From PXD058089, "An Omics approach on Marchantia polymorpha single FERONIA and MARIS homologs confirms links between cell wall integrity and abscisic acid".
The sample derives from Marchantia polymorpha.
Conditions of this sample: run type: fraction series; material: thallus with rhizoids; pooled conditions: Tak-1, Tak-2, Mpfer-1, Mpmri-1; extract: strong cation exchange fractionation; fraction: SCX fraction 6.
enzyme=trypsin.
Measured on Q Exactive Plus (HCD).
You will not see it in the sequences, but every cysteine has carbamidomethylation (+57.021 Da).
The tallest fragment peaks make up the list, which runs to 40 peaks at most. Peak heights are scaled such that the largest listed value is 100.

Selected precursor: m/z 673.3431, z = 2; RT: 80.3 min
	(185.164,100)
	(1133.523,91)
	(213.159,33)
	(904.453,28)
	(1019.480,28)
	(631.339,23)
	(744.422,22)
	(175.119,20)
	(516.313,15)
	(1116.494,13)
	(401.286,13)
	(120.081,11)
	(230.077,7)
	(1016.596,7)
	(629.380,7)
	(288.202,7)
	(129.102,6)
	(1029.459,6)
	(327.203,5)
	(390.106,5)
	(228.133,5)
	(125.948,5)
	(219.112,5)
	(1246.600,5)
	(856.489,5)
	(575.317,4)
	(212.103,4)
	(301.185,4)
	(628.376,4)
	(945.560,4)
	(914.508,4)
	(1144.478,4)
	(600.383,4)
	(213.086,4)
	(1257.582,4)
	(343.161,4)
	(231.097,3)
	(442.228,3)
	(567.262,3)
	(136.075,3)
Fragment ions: 175.119 y1 +R, 288.202 y2 +I, 401.286 y3 +L, 516.313 y4 +D, 631.339 y5 +D, 744.422 y6 +L, 904.453 y7 +C, 1019.480 y8 +D, 1133.523 y9 +N, 567.262 y9²⁺, 1246.600 y10 +I, 213.159 b2 +VI, 327.203 b3 +N, 442.228 b4 +D, 1116.494 y9-NH3, 185.164 a2, 228.133 int(IN), 230.077 int(ND), 343.161 int(IND), 390.106 int(NDC)
Putative peptide: VINDCLDDLIR
Assignment confidence: very strong
PTMs: only the fixed ones | Explained intensity: 81% | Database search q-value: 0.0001 | Source protein: Cytochrome P450 (AXG93_3053s1070, A0A176WS65) | Organism: Marchantia polymorpha | Precursor neutral mass: 1344.672 Da